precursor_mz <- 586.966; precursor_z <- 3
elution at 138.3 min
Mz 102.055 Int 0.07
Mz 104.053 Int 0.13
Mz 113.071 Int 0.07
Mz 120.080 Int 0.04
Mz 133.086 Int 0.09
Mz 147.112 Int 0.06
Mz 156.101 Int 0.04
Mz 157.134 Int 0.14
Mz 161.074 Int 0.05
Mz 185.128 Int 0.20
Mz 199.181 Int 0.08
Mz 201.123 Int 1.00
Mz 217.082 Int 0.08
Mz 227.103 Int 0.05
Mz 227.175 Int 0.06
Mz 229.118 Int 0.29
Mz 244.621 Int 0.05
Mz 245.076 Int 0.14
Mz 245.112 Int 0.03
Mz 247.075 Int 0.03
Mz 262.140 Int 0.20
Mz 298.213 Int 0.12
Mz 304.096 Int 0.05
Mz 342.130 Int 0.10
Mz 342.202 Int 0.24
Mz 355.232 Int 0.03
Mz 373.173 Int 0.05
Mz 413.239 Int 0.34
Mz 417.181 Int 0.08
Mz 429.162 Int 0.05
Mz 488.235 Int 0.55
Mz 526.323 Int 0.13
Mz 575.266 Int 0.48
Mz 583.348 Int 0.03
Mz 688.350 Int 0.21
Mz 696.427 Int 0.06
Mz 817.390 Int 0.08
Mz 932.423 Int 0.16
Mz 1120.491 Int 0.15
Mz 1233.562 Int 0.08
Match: DIIAILGMDELSPEDK (near certain)
Elemental formula: C76H127N17O28S; Calculated mass: 1757.8757 Da; Matched intensity: 95%; Backbone bonds with an ion: 13 of 15; Precursor neutral mass: 1757.876 Da; Order not shown by the fragments: D1-I2, P13-E14
Fragment ions:
imm(E)	102.055
imm(M)	104.053
y1	147.112
IA-CO internal	157.134
IA internal	185.128
II-CO internal	199.181
a2	201.123
DE-CO internal	217.082
PE internal	227.103
II internal	227.175
b2	229.118
y4++	244.621
DE internal	245.076
y2-NH3	245.112
MD internal	247.075
y2	262.140
IIA internal	298.213
GMD internal	304.096
PED internal	342.130
b3	342.202
AILG internal	355.232
y3-H2O	373.173
b4	413.239
LGMD internal	417.181
SPED internal	429.162
y4	488.235
b5	526.323
y5	575.266
y6	688.350
b7	696.427
y7	817.390
y8	932.423
y10	1120.491
y11	1233.562

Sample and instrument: Protein digestion was performed with trypsin. Instrument = Q Exactive HF; fragmentation = HCD.